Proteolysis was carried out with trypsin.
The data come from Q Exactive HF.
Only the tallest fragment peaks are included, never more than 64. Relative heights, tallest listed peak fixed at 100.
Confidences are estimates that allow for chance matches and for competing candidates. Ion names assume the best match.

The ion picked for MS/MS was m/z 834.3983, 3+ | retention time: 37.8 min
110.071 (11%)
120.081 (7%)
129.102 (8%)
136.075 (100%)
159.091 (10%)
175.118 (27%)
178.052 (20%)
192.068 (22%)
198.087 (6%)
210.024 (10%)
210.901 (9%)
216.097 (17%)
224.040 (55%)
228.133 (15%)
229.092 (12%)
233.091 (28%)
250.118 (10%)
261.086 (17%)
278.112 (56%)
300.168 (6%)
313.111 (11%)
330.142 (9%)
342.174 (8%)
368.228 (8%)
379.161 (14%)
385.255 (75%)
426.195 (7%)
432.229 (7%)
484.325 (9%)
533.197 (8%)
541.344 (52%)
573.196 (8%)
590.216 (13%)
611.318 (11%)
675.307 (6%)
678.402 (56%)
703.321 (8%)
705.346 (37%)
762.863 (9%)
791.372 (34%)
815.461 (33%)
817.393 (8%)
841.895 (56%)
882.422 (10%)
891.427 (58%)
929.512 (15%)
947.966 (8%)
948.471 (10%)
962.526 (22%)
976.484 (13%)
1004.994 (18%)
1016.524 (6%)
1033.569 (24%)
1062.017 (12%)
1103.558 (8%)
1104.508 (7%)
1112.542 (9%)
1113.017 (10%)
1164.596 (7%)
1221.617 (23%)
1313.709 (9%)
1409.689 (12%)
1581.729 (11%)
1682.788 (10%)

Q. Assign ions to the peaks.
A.
175.118: y1+
385.255: y3+
484.325: y4+
541.344: y5+
678.402: y6+
815.461: y7+
962.526: y8+
1033.569: y9+
1164.596: y10+
1221.617: y11+
611.318: y11++
1409.689: y13+
705.346: y13++
762.863: y14++
1581.729: y15+
791.372: y15++
1682.788: y16+
841.895: y16++
891.427: y17++
947.966: y18++
976.484: y19++
1004.994: y20++
1062.017: y21++
1112.542: y22++
278.112: b2+
379.161: b3+
368.228: y3-NH3+
882.422: y17-H2O++
261.086: b2-NH3+
533.197: b5-NH3+
590.216: b6-NH3+
250.118: a2+
198.087: int(NT-H2O)
216.097: int(NT)
228.133: int(GGI)
229.092: int(NGG)
330.142: int(NTN)
342.174: int(NGGI)
110.071: imm H
120.081: imm F
136.075: imm Y
948.471: y18++ 13C

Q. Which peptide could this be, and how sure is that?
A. YNTNGGIVTGDGMGMAFHHGVPLR
Match probability: 99%

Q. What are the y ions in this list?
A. y1, y3, y4, y5, y6, y7, y8, y9, y10, y11, y13, y14, y15, y16, y17, y18, y19, y20, y21 and y22.

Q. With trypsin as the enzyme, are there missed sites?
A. There are none.

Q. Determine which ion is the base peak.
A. Ion: imm Y. m/z: 136.075. Corresponds to the immonium ion of tyrosine.

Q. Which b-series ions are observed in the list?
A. b2 and b3.